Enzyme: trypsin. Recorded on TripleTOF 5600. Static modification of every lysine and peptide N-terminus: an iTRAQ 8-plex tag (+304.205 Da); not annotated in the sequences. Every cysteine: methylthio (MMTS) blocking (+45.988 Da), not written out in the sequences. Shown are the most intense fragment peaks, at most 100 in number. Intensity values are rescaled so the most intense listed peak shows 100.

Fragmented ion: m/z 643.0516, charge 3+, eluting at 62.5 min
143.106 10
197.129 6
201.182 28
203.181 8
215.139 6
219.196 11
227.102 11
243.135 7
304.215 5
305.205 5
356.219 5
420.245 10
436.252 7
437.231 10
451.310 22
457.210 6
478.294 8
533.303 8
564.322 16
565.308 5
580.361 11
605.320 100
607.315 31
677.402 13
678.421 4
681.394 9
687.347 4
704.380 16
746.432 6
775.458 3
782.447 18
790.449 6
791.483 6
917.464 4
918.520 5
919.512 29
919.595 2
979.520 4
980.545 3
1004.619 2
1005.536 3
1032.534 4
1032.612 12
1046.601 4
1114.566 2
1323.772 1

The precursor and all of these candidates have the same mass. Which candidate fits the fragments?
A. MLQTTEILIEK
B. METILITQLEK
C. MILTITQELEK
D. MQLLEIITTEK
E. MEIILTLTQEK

(D)
Compare the matched b and y ions: 5 for A, 3 for B, 3 for C, 8 for D and 3 for E.

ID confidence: confident, 99%
Matched peaks:
356.22 → int. LLE
436.25 → b1
451.31 → y1
564.32 → b2
580.36 → y2
677.40 → b3
782.45 → y4
919.51 → b5
1032.61 → b6